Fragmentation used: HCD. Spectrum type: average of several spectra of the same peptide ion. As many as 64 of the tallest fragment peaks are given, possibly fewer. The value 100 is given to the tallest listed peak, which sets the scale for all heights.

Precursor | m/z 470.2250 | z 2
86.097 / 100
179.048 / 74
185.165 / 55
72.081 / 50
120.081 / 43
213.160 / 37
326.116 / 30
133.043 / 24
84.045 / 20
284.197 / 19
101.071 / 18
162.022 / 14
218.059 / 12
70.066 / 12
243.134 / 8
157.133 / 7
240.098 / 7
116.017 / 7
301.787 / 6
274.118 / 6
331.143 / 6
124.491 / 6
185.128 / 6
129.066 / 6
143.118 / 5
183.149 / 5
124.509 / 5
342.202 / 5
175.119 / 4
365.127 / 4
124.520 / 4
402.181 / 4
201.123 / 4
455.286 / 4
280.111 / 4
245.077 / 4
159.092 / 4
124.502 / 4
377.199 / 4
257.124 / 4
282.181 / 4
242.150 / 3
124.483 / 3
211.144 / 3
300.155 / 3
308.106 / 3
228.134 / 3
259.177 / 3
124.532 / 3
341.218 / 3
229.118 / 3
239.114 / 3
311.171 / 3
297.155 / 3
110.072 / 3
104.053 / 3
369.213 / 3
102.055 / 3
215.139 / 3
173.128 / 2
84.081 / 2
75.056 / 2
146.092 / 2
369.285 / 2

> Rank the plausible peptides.
1. LVAIGC[+57.0215]FC[+57.0215] (high, 99%)

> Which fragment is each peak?
72.081 = Imm-V | 86.097 = Imm-L/I | 120.081 = Imm-F | 133.043 = Imm-C(cam) | 157.133 = internal AI-CO | 179.048 = y1 | 185.128 = internal AI | 185.165 = a2 | 213.160 = b2 | 218.059 = internal GC[+57.0215] | 242.150 = internal AIG | 284.197 = b3 | 308.106 = y2-H2O | 326.116 = y2 | 331.143 = internal IGC[+57.0215] | 341.218 = internal VAIG | 365.127 = internal GC[+57.0215]F | 402.181 = internal AIGC[+57.0215]

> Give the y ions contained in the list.
y1 and y2.

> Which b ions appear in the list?
b2 and b3.